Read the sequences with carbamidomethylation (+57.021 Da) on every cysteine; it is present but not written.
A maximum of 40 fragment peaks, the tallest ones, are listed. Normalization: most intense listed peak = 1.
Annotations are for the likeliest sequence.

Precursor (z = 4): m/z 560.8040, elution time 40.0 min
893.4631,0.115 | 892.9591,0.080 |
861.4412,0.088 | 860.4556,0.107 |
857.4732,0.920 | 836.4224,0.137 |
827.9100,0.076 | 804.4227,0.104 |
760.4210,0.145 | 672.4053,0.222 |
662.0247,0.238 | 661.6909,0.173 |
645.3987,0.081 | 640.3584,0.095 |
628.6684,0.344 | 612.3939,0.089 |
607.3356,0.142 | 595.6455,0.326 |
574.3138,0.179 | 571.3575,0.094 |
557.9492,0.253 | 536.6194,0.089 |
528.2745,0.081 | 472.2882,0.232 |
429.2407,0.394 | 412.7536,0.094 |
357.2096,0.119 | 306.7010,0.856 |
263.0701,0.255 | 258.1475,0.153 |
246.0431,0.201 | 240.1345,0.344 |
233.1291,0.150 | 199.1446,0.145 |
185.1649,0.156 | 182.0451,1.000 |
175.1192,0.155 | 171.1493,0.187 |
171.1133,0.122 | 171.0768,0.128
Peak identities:
  175.1192 y1 +R
  612.3939 y5
  306.7010 y5^2+
  836.4224 y15^2+
  557.9492 y15^3+
  892.9591 y16^2+ +I
  595.6455 y16^3+
  628.6684 y17^3+ +V
  661.6909 y18^3+ +V
  258.1475 b3 +ASV
  357.2096 b4 +V
  640.3584 b13^2+
  804.4227 y15-CH4SO^2+
  827.9100 y15-NH3^2+
  240.1345 b3-H2O
  662.0247 y18^3+ isotope
  893.4631 y16^2+ isotope
Possible peptides:
- ASVVVIGATNRPNSM[+15.9949]DPALRR - 0.90
Chemical formula: C93H162N32O30S; Calculated mass: 2239.1855 Da; Error: +0.6 ppm; Cleavages seen: 7 of 20; Protein: Uncharacterized protein (Esi_0010_0010, D8LBW0); Position in protein: 359-379; Species: Ectocarpus siliculosus; Order taken from the database: A1-V3, G7-N13, S14-D16, P17-R20

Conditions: Derived from Ectocarpus siliculosus. The proteins underwent trypsin digestion. Fragment spectra were generated by HCD and measured on Q Exactive HF-X.